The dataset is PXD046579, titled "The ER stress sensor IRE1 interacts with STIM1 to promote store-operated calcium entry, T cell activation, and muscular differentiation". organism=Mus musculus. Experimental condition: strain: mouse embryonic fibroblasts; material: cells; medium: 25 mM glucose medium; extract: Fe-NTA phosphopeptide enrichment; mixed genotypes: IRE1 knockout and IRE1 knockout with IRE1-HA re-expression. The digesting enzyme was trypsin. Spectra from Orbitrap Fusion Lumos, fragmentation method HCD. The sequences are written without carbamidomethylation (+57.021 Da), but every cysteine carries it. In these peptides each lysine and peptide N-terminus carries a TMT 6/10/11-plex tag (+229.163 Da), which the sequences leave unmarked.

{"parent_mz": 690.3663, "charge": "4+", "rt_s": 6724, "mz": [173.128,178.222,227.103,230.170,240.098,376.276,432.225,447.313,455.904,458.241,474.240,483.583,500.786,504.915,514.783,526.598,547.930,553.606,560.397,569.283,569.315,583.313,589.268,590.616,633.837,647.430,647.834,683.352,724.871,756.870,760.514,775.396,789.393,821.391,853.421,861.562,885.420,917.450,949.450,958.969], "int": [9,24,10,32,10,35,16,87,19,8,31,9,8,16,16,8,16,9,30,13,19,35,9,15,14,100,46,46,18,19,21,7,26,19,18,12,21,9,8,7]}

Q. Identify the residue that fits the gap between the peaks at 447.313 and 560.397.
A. gap=113.084; residue=leucine or isoleucine (L/I); residue mass=113.084

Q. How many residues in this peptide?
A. 20 residues in total.

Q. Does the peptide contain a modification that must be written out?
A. Reportable modification: yes; oxidation on M11.

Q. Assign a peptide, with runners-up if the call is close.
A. EDDRVAIHEAM[Oxidation]EQQTISIAK
Match confidence: 0.99
Lower-ranked matches: nothing close

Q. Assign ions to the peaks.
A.
230.170 tag ion
376.276 y1
432.225 b9+++
447.313 y2
455.904 b10+++
458.241 b6++
474.240 b2
504.915 b11+++
514.783 b7++
547.930 b12+++
560.397 y3
583.313 b8++
589.268 b3
590.616 b13+++
647.430 y4
647.834 b9++
683.352 b10++
756.870 b11++
760.514 y5
821.391 b12++
861.562 y6
885.420 b13++
949.450 b14++

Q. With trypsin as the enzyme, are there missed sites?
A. 1, C-terminal to R4.